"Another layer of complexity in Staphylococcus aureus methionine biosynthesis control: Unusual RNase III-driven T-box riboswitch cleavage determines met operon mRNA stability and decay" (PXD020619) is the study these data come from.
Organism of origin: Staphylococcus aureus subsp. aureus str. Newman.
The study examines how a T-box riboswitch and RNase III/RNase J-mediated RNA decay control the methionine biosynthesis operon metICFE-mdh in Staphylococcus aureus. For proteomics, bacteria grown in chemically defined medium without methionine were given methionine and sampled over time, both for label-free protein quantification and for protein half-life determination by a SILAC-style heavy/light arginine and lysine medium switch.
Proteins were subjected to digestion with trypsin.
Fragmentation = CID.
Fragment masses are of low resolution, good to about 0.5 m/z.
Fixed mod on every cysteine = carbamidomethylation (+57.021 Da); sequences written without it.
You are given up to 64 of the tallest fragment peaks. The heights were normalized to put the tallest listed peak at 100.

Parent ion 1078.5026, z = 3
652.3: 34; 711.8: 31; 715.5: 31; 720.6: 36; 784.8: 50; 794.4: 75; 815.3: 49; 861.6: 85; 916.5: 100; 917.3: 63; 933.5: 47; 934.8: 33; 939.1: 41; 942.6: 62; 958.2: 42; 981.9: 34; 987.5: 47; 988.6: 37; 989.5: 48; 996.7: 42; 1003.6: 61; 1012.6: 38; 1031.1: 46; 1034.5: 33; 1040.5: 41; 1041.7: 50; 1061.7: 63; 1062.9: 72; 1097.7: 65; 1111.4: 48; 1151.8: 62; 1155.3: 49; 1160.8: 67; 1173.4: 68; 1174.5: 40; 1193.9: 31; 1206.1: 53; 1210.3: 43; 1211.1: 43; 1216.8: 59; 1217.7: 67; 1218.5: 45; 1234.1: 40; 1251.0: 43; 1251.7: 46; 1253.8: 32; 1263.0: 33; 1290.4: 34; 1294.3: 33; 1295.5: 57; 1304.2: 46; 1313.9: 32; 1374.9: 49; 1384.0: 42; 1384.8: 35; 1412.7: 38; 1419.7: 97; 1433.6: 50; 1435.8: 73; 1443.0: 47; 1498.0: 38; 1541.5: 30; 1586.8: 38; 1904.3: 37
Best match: VTDADFDSK(+8)VESGVQLVDFWATWCGPCK(+8)
Confidence in the match: 0.60
Close rivals: none of these, probability 0.40
Identified fragments:
652.3: 34 = unknown; 711.8: 31 = unknown; 715.5: 31 = unknown; 720.6: 36 = unknown; 784.8: 50 = unknown; 794.4: 75 = unknown; 815.3: 49 = y6; 861.6: 85 = unknown; 916.5: 100 = y7; 917.3: 63 = unknown; 933.5: 47 = unknown; 934.8: 33 = unknown; 939.1: 41 = unknown; 942.6: 62 = unknown; 958.2: 42 = unknown; 981.9: 34 = unknown; 987.5: 47 = y8 or b9; 988.6: 37 = unknown; 989.5: 48 = unknown; 996.7: 42 = unknown; 1003.6: 61 = unknown; 1012.6: 38 = unknown; 1031.1: 46 = b19++; 1034.5: 33 = unknown; 1040.5: 41 = unknown; 1041.7: 50 = unknown; 1061.7: 63 = unknown; 1062.9: 72 = unknown; 1097.7: 65 = unknown; 1111.4: 48 = unknown; 1151.8: 62 = unknown; 1155.3: 49 = unknown; 1160.8: 67 = unknown; 1173.4: 68 = y9; 1174.5: 40 = y9 iso1; 1193.9: 31 = unknown; 1206.1: 53 = unknown; 1210.3: 43 = b22++; 1211.1: 43 = unknown; 1216.8: 59 = unknown; 1217.7: 67 = unknown; 1218.5: 45 = unknown; 1234.1: 40 = unknown; 1251.0: 43 = unknown; 1251.7: 46 = unknown; 1253.8: 32 = unknown; 1263.0: 33 = unknown; 1290.4: 34 = unknown; 1294.3: 33 = unknown; 1295.5: 57 = unknown; 1304.2: 46 = unknown; 1313.9: 32 = unknown; 1374.9: 49 = unknown; 1384.0: 42 = unknown; 1384.8: 35 = unknown; 1412.7: 38 = unknown; 1419.7: 97 = unknown; 1433.6: 50 = unknown; 1435.8: 73 = y11; 1443.0: 47 = unknown; 1498.0: 38 = unknown; 1541.5: 30 = unknown; 1586.8: 38 = b15; 1904.3: 37 = unknown